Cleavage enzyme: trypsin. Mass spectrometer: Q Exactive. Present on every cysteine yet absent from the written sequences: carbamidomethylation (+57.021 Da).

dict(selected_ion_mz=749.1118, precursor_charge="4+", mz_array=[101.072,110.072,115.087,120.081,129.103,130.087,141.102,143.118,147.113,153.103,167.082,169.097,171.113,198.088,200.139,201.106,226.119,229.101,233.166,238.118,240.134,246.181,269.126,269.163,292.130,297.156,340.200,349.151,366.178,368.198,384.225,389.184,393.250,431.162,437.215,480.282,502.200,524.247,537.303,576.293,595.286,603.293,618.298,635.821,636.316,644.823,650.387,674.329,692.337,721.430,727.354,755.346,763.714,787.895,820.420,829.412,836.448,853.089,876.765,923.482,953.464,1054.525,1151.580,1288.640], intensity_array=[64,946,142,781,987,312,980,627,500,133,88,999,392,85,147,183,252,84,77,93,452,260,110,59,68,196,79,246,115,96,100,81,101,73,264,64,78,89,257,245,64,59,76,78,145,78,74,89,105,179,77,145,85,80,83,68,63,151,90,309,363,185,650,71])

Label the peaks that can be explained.
| m/z | ion |
|---|---|
| 101.072 | immonium Q |
| 110.072 | immonium H |
| 120.081 | immonium F |
| 129.103 | y(1)-H2O |
| 130.087 | y(1)-NH3 |
| 141.102 | int AP-CO |
| 143.118 | a(2) |
| 147.113 | y(1) |
| 153.103 | b(2)-H2O |
| 169.097 | int AP |
| 171.113 | b(2) |
| 200.139 | int AK |
| 201.106 | int PM-CO |
| 226.119 | int PQ |
| 229.101 | int PM |
| 240.134 | int APA |
| 246.181 | y(2) |
| 292.130 | int QY |
| 297.156 | int PAAG |
| 384.225 | int PSAK |
| 389.184 | int PQY |
| 393.250 | y(3) |
| 431.162 | int PMSD |
| 480.282 | y(4) |
| 502.200 | int PMSDA |
| 537.303 | y(5) |
| 576.293 | y(11)^2 |
| 635.821 | y(12)-H2O^2 |
| 644.823 | y(12)^2 |
| 650.387 | y(6) |
| 721.430 | y(7) |
| 755.346 | int PQYTQH |
| 763.714 | y(21)^3 |
| 836.448 | y(8) |
| 923.482 | y(9) |
| 953.464 | y(17)^2 |
| 1054.525 | y(10) |
| 1151.580 | y(11) |
| 1288.640 | y(12) |

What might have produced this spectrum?
VAPAAGAS(ph)PSAKPQYTQHPMSDAIGSFVK
How sure: 0.85
Close rivals: VAPAAGASPS(ph)AKPQYTQHPMSDAIGSFVK [0.15]

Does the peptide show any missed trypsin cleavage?
No missed cleavages.

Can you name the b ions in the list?
b2.

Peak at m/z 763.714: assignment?
m/z: 763.714 | Ion: y(21)^3 | Description: the last 21 residues (PSAKPQYTQHPMSDAIGSFVK), charge 3+

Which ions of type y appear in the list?
y1, y2, y3, y4, y5, y6, y7, y8, y9, y10, y11, y12, y17 and y21.